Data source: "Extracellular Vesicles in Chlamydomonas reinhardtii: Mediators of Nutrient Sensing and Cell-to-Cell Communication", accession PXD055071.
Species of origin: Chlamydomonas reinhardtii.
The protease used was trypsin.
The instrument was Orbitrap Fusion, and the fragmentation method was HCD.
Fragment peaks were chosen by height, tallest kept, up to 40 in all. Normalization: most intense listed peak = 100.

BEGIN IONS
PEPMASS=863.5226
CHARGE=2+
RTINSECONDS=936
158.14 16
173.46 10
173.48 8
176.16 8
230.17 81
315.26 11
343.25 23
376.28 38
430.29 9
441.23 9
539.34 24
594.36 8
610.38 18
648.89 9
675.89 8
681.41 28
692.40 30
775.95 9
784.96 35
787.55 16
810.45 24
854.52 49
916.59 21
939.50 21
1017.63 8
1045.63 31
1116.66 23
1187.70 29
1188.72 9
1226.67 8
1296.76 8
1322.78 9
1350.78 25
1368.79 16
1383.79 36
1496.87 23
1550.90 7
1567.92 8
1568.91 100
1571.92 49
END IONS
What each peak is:
cleaved tag	230.17
a1+	315.26
b1+	343.25
y1+	376.28
b2+	430.29
y2+	539.34
b7++	594.36
y3+	610.38
y7++	648.89
b8++	675.89
y4+	681.41
y8++	692.40
b3+	787.55
y5+	810.45
precursor-H2O++	854.52
b4+	916.59
y6+	939.50
a5+	1017.63
b5+	1045.63
b6+	1116.66
b7+	1187.70
y7+	1296.76
a8+	1322.78
b8+	1350.78
y8+	1383.79
Putative peptide: (tmt)-ISK(tmt)EEAAYK(tmt) - 0.99
Elemental formula: C70[13C]12H135N14[15N]3O22
Calculated mass: 1725.0281 Da
Precursor error: +1.5 ppm
Share of listed intensity explained: 65%
Backbone bonds with an ion: 8 of 8
Order not shown by the fragments: none